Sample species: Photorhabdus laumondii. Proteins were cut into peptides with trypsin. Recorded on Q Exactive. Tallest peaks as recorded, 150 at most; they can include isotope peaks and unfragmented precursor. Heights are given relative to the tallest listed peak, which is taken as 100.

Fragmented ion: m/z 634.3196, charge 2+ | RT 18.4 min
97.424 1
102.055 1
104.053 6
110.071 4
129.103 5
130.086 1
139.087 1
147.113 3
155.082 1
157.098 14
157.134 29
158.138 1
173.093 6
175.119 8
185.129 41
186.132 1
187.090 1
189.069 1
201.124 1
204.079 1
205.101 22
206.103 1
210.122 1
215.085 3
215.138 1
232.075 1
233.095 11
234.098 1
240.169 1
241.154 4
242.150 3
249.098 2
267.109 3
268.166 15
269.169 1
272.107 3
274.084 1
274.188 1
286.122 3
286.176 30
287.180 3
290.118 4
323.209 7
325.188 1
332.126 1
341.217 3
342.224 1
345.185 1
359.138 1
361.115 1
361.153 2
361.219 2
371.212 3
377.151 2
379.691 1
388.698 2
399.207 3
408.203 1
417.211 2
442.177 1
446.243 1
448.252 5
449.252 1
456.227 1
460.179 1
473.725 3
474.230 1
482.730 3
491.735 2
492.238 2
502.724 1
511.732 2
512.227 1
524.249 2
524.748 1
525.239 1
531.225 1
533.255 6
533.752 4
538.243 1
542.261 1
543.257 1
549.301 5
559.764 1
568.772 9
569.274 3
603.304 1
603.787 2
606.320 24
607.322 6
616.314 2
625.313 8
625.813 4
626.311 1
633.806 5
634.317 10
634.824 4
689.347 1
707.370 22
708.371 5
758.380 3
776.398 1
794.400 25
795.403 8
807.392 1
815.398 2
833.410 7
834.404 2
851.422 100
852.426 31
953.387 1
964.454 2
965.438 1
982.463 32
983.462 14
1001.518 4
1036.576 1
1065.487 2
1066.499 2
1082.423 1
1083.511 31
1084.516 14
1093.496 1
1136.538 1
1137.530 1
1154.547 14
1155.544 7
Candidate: IATMGSTGTSSVR
Posterior probability: 99%
Mods: none
Formula: C50H90N16O20S
Calculated monoisotopic mass: 1266.6238 Da
Precursor mass error: +0.7 ppm
Intensity explained: 84%
Bond coverage: 12 of 12
Observed mass: 1266.625 Da
What each peak is: 851.422 y9, 185.129 b2, 982.463 y10, 852.426 y9 13C, 1083.511 y11, 286.176 b3, 157.134 a2, 794.400 y8, 606.320 y6, 707.370 y7, 205.101 internal TM-CO, 268.166 b3-H2O, 983.462 y10 13C, 1154.547 y12, 1084.516 y11 13C, 233.095 internal TM, 634.317 p++, 568.772 y12-H2O++, 625.313 p-H2O++, 795.403 y8 13C, 175.119 y1, 1155.544 y12 13C, 833.410 y9-H2O, 533.255 y11-H2O++, 104.053 immonium M, 173.093 internal AT, 607.322 y6 13C, 448.252 y4, 549.301 y5, 708.371 y7 13C, 290.118 internal TMG, 625.813 p-H2O++ 13C, 533.752 y11-H2O++ 13C, 634.824 p++ 13C, 569.274 y12-H2O++ 13C, 482.730 y10-H2O++, 272.107 internal TMG-H2O, 287.180 b3 13C, 215.085 internal TM-H2O, 399.207 b4-H2O, 491.735 y10++, 388.698 y8-H2O++, 834.404 y9-H2O 13C, 361.153 internal ATMG, 361.219 y3, 492.238 y10++ 13C, 964.454 y10-H2O, 377.151 internal TMGS, 158.138 a2 13C, 542.261 y11++, 186.132 b2 13C, 206.103 internal TM-CO 13C, 189.069 internal MG, 345.185 y7-H2O++, 456.227 b5-H2O, 269.169 b3-H2O 13C, 1137.530 y12-NH3, 155.082 internal AT-H2O, 274.188 y2, 543.257 b6-H2O, 1136.538 y12-H2O, 965.438 y10-NH3, 626.311 p-H2O++ 13C2, 449.252 y4 13C, 234.098 internal TM 13C